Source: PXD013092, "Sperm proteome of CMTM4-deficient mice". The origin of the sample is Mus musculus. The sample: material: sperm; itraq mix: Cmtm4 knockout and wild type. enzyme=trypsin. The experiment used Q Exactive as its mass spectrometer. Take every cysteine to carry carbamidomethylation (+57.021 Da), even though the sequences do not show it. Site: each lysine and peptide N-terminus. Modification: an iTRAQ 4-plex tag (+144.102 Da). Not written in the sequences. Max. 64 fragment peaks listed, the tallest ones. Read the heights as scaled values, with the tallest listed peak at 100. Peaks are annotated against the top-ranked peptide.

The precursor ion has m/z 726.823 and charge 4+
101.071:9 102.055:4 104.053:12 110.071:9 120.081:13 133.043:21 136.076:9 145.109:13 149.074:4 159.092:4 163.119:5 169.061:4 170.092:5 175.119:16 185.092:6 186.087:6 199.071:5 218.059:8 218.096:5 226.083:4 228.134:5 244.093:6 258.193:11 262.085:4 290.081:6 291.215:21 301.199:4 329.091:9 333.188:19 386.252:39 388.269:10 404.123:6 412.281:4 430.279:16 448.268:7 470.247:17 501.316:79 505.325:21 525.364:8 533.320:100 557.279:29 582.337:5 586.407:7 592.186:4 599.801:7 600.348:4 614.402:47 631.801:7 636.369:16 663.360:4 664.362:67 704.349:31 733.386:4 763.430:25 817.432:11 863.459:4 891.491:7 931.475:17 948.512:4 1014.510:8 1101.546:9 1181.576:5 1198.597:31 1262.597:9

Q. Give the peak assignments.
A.
y1 +R 175.119
y3 +GT 333.188
y4 +H 470.247
y5 +S 557.279
y6 +F 704.349
y7 +L 817.432
y8 +N 931.475
y11 +PSM(ox) 1262.597
y11^2+ 631.801
b1 +L 258.193
b2 +Q 386.252
b3 +F 533.320
b4 +M 664.362
b5 +V 763.430
b6 +Q 891.491
b7 +G 948.512
y9-CH4SO 1014.510
y10-CH4SO 1101.546
y11-CH4SO 1198.597
y11-CH4SO^2+ 599.801
a3 505.325
a4 636.369
internal PS 185.092
internal QG 186.087
internal GC 218.059
internal EN-H2O 226.083
internal VQ 228.134
internal EN 244.093
internal M(ox)N 262.085
internal CE 290.081
internal CEN 404.123
immonium Q 101.071
immonium E 102.055
immonium M 104.053
immonium H 110.071
immonium F 120.081
immonium C(cam) 133.043
tag ion 145.109

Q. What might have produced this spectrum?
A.
1) LQFMVQGCENMCPSM(ox)NLFSHGTR - 0.99